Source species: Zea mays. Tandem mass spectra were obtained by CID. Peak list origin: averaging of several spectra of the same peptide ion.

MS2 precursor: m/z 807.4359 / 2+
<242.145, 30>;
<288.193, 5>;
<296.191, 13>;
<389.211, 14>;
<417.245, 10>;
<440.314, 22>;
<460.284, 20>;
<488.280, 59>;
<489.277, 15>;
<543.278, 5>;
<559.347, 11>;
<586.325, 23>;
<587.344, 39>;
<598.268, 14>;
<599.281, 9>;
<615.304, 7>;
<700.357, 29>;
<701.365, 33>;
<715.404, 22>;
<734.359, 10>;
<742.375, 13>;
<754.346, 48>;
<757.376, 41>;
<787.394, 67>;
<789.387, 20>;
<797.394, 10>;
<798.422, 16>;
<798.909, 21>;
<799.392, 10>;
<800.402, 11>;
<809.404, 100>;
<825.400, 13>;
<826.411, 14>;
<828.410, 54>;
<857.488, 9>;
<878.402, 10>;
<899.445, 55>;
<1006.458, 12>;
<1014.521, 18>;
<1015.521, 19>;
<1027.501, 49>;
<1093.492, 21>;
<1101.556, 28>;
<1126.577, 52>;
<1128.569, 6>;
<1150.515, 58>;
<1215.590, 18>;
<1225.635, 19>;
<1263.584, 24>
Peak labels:
m/z 242.145: b3
m/z 389.211: b4
m/z 417.245: int. GIFV
m/z 460.284: a5
m/z 488.280: b5
m/z 489.277: b5 13C
m/z 559.347: a6
m/z 586.325: y6
m/z 587.344: b6
m/z 700.357: y7
m/z 715.404: b7
m/z 757.376: y8
m/z 798.422: p-H2O²⁺
m/z 798.909: p-NH3²⁺
m/z 828.410: y9
m/z 857.488: b9
m/z 899.445: y10
m/z 1027.501: y11
m/z 1126.577: y12
m/z 1225.635: y13
First choice: AGIFVVQAAGNTGPSPK 0.99
PTMs: none; Theoretical neutral mass: 1612.8573 Da